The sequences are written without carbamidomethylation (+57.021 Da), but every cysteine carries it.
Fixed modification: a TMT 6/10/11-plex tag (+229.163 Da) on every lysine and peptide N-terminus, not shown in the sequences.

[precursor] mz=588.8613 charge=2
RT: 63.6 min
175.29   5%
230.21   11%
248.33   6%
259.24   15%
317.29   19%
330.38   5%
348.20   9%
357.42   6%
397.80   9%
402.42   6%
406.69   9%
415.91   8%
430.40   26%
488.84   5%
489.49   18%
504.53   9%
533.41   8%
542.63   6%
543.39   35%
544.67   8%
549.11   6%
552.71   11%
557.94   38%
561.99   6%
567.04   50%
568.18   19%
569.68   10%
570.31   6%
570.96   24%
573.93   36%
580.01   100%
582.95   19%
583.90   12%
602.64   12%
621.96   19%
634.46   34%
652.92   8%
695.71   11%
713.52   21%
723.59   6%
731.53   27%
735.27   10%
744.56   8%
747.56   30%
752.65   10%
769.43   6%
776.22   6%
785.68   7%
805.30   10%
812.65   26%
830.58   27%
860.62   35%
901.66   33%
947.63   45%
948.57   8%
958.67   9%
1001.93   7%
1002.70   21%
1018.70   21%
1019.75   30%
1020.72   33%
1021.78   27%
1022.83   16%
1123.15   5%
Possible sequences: {"SLLTSVATR": "99%"}
Error: +0.3 ppm
Matched intensity: 42%
Bond coverage: 8 of 8
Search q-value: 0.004
Protein: Isoleucine--tRNA ligase, mitochondrial (Iars2, Q8BIJ6)
Protein's organism: Mus musculus
Precursor neutral mass: 1175.708 Da
Specificity: one end was not made by the enzyme
Fragment assignments: 175.29 y1+, 259.24 y2-NH3+, 317.29 b1+, 330.38 y3-NH3+, 402.42 a2+, 430.40 b2+, 533.41 y5+, 543.39 b3+, 580.01 parent-H2O++, 634.46 y6+, 713.52 b5-H2O+, 731.53 b5+, 747.56 y7+, 812.65 b6-H2O+, 830.58 b6+, 860.62 y8+, 901.66 b7+, 1002.70 b8+

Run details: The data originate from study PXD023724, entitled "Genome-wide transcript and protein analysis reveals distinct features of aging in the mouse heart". The sample was sourced from Mus musculus. The sample: strain: Diversity Outbred; material: heart; mixed in run: 10 mice of ages 6, 12 and 18 months, both sexes. Proteolysis was carried out with trypsin. Acquisition: CID on Orbitrap Fusion. Fragments were measured at unit resolution, so match them within 0.5 m/z.